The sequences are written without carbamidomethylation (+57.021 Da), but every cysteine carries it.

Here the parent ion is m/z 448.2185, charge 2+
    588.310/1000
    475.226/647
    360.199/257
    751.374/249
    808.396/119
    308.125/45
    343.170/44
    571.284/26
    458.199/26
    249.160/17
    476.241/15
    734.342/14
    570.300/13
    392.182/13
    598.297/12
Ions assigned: y3 (360.199), y4 (475.226), y5 (588.310), y6 (751.374), y7 (808.396), b3 (308.125), y3-NH3 (343.170), y4-NH3 (458.199), y5-H2O (570.300), y5-NH3 (571.284), y6-NH3 (734.342), int. YLD (392.182)
Best match: SGYLDQGR (almost certain, 99%)
Modifications: none; Calculated mass: 894.4195 Da; Intensity explained: 98%; Precursor neutral mass: 894.422 Da; Order not fixed by the main ion series: Q6-R8

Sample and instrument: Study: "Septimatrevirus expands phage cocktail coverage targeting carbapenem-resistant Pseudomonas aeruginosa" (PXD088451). Septimatrevirus and Pbunavirus phages were isolated and characterized for host range against carbapenem-resistant Pseudomonas aeruginosa, cytotoxicity and cocktail stability. Proteomics was used to characterize a purified phage preparation (virion proteins); a single run is deposited. Proteins extracted in SDT buffer at 95°C, FASP digestion with trypsin, peptides extracted with formic acid/acetonitrile into PEG-preloaded vials; nanoLC (RSLC, 2-column, 108 min) DDA on timsTOF HT. The proteins were cleaved with trypsin. Data were collected on timsTOF HT.